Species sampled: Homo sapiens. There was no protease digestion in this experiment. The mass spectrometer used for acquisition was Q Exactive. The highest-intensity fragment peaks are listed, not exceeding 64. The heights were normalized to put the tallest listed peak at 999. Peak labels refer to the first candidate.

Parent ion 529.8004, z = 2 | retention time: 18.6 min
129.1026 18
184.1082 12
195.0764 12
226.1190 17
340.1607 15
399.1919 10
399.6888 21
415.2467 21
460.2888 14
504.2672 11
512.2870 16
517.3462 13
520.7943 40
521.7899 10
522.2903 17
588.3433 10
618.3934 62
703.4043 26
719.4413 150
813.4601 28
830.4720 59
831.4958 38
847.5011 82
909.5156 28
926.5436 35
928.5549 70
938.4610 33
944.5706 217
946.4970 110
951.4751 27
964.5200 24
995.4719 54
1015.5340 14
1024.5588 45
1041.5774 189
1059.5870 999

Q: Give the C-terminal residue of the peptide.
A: L/I, leucine or isoleucine.

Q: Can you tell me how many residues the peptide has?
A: Length: 9 residues.

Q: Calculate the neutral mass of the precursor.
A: The expression (m/z − 1.00728) × 2 evaluates to 1057.586 Da.

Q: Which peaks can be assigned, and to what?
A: y4 (517.3462); y5 +T (618.3934); y6 +T (719.4413); y7 +Q (847.5011); b3 +NPQ (340.1607); y7-NH3 (830.4720); y7-H2O++ (415.2467); y8-H2O (926.5436); b2-NH3 (195.0764); a2 (184.1082); precursor-H2O++ (520.7943)

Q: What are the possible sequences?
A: NPQTTTRKL - 0.99

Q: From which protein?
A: Disintegrin and metalloproteinase domain-containing protein 19 (ADAM19, Q9H013), residues 101 to 109.

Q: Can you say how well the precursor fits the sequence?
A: Referenced to the computed m/z of 529.8013, the error is -1.7 ppm.

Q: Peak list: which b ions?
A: b3.

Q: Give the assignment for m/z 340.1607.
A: That's b3 at m/z 340.1607, in other words the first 3 residues (NPQ), charge 1+.